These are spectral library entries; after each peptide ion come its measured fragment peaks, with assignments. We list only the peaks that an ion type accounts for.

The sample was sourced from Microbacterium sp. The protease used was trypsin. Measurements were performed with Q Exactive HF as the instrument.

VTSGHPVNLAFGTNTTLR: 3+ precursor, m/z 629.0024
<pre>
158.093|0.07 y1-NH3
173.128|0.24 a2
175.119|0.54 y1
183.113|0.17 b2-H2O
201.122|0.24 b2
205.097|0.05 internal FG
282.118|0.06 internal SGH
311.173|0.06 internal PVN
383.165|0.05 internal TSGH
389.250|0.06 y3
454.242|0.07 a5
482.236|0.22 b5
490.299|0.16 y4
604.341|0.27 y5
705.384|0.27 y6
744.397|0.14 y7-H2O
745.385|0.05 y7-NH3
762.409|0.93 y7
792.400|0.56 b8
891.466|0.23 y8-H2O
905.486|0.38 b9
909.478|1.00 y8
976.526|0.41 b10
980.513|0.20 y9
</pre>
Confidence: 99%